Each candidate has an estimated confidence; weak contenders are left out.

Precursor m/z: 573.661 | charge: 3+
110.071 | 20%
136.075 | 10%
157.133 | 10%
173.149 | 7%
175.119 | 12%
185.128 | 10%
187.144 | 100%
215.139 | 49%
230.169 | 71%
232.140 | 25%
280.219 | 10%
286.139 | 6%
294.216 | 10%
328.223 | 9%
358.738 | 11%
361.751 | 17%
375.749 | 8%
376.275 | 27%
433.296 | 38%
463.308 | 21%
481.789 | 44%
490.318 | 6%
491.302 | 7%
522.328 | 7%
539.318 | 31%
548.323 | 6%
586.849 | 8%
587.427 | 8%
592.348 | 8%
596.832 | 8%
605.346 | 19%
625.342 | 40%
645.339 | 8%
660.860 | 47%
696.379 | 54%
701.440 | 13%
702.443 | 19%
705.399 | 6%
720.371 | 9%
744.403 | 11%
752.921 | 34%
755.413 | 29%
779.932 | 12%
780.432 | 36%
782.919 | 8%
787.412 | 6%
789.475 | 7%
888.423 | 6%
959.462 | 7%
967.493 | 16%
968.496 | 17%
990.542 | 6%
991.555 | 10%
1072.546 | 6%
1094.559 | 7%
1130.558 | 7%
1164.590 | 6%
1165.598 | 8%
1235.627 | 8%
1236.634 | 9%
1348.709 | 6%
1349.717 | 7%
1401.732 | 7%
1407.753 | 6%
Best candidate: TLLAAGDK[+229.1629]DGDGK[+229.1629], probability 99%
Modifications: a TMT 6/10/11-plex tag on K8 and a TMT 6/10/11-plex tag on K13; Chemical formula: C68[13C]8H129N17[15N]2O25; Monoisotopic mass: 1717.9616 Da; Share of listed intensity explained: 53%; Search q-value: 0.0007; Source protein: Parvalbumin alpha (Pvalb, P32848); Measured neutral mass: 1717.961 Da; Order taken from the database: T1-L2
Fragment ions: 187.144 a2, 230.169 intact tag, 696.379 y10 2+, 215.139 b2, 660.860 y9 2+, 625.342 y8 2+, 433.296 y2, 752.921 y11 2+, 539.318 y6 2+, 376.275 y1, 605.346 y4, 744.403 y11-NH3 2+, 157.133 internal LA-CO, 185.128 internal LA, 328.223 b3, 720.371 y5, 596.832 y7 2+, 645.339 internal GDK[+229.1629]D, 491.302 b8-H2O 2+, 548.323 y3

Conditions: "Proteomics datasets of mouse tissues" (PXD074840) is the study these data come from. Sample origin: Mus musculus. Sample details: strain: C57BL/6N; sex: male and female mixed in TMT set. Proteolysis: trypsin. Instrument: Orbitrap Exploris 240, HCD.